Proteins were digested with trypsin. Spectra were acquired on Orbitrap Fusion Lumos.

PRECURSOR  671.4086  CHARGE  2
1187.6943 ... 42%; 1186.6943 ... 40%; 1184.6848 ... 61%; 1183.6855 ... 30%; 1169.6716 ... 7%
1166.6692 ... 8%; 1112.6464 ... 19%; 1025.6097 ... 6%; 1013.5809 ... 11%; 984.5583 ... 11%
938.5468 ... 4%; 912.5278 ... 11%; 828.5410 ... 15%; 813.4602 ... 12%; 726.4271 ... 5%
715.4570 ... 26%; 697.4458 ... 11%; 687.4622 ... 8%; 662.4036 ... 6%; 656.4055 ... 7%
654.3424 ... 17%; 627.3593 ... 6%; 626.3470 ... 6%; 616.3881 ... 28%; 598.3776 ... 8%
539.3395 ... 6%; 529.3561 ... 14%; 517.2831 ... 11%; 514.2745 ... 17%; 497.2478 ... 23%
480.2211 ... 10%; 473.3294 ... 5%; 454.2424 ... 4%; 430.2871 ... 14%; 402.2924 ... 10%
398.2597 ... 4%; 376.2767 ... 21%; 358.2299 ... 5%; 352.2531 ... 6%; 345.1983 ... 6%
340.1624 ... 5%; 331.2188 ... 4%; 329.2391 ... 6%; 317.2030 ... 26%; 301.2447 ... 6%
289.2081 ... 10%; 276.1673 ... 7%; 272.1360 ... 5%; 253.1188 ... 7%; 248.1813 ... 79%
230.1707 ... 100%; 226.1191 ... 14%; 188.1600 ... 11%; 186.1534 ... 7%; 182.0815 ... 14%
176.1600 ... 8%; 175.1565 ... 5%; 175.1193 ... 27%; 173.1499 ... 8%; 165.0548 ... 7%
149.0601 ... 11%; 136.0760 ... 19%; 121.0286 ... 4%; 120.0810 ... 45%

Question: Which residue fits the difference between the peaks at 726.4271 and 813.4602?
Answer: Taking the difference yields 87.0331, in agreement with serine (S), residue mass 87.0320.

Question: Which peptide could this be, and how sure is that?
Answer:
1) [+229.1629]-SIVSVLPQNR - 99%

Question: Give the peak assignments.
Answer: y1 (175.1193); whole tag (230.1707); y2-NH3 (272.1360); a1 (289.2081); b1 (317.2030); PQN internal (340.1624); a2 (402.2924); b2 (430.2871); y4-NH3 (497.2478); y4 (514.2745); b3 (529.3561); b4-H2O (598.3776); b4 (616.3881); y5 (627.3593); p-H2O++ (662.4036); a5 (687.4622); b5-H2O (697.4458); b5 (715.4570); y6 (726.4271); y7 (813.4602); b6 (828.5410); y8 (912.5278); y9 (1025.6097)

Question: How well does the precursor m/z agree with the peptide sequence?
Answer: The error is +3.5 ppm relative to the theoretical m/z of 671.4062.